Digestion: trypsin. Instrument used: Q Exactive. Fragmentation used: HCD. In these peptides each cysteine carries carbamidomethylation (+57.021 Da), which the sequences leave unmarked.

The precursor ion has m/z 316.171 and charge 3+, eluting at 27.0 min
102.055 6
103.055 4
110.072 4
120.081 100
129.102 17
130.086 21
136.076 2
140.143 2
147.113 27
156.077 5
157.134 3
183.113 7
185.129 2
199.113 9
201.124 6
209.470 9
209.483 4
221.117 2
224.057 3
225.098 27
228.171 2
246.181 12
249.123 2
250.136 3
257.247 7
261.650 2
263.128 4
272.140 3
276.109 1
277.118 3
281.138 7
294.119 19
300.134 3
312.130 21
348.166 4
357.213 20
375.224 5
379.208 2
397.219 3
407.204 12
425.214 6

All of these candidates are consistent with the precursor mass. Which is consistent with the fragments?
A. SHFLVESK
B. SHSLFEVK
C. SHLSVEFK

Final answer: B, SHSLFEVK. Matched b and y ions per candidate: 2 for A, 7 for B and 4 for C.

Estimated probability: 0.99
Fragment assignments: 102.06 is E immonium; 110.07 is H immonium; 120.08 is F immonium; 129.10 is y1-H2O; 130.09 is y1-NH3; 147.11 is y1; 183.11 is int(SL-H2O); 201.12 is int(SL); 225.10 is b2; 228.17 is y2-H2O; 246.18 is y2; 249.12 is int(FE-CO); 261.65 is y4²⁺; 277.12 is int(FE); 294.12 is b3-H2O; 312.13 is b3; 357.21 is y3-H2O; 375.22 is y3; 397.22 is a4; 407.20 is b4-H2O; 425.21 is b4